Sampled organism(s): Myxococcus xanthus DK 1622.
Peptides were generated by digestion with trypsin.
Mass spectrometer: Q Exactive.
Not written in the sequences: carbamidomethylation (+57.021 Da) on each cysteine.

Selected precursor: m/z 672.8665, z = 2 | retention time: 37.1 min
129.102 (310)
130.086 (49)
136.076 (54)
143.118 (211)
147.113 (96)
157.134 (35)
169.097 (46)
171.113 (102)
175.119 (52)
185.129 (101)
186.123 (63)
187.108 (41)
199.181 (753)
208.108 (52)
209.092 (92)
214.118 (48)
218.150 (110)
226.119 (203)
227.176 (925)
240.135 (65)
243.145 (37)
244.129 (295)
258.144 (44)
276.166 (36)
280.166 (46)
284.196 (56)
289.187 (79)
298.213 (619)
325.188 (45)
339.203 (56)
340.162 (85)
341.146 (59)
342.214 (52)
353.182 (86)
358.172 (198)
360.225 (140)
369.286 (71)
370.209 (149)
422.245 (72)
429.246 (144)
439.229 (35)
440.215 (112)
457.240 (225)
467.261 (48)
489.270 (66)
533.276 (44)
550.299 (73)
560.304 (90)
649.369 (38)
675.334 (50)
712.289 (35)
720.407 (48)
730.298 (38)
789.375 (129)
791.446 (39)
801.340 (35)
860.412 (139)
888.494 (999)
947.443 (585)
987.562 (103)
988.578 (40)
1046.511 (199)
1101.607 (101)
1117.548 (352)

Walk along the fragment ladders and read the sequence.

Precursor m/z = 672.8665, charge = 2+, neutral mass = 1343.718 Da.

y series read C-terminus first; origin at water plus a proton (19.018):
y1 147.113: +128.095 = K
y2 218.150: +71.037 = A
y4 422.245: +204.095 = a gap that could be F + G
y5 550.299: +128.054 = Q
y6 649.369: +99.070 = V
y7 720.407: +71.038 = A
y8 791.446: +71.039 = A
y9 888.494: +97.048 = P
y10 987.562: +99.068 = V
y11 1101.607: +114.045 = N
Step from the last y ion to MH+: 243.12 = a gap that could be D + K, or G + W, or R + S

Series: b; read from: N-terminus; start: a proton (1.007):
b2 244.129: +243.122 = a gap that could be D + K, or R + S
b3 358.172: +114.043 = N
b4 457.240: +99.068 = V

Combined: <243.122>NVPAAVQ<204.095>AK. These steps give only the mass of each gap.

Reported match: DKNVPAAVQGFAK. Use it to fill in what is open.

243.122 = DK (calculated 243.122)
204.095 = GF (calculated 204.090)
Whole peptide: calculated 1343.720 Da, measured 1343.718.

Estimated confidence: 99%
Matched peaks: 147.113 [y1], 218.150 [y2], 422.245 [y4], 550.299 [y5], 649.369 [y6], 325.188 [y6++], 720.407 [y7], 791.446 [y8], 888.494 [y9], 987.562 [y10], 1101.607 [y11], 244.129 [b2], 358.172 [b3], 457.240 [b4], 129.102 [y1-H2O], 130.086 [y1-NH3], 533.276 [y5-NH3], 226.119 [b2-H2O], 340.162 [b3-H2O], 341.146 [b3-NH3], 439.229 [b4-H2O], 440.215 [b4-NH3], 429.246 [a4], 240.135 [internal-PAA], 339.203 [internal-VPAA], 342.214 [internal-KNV], 370.209 [internal-AAVQ], 467.261 [internal-PAAVQ]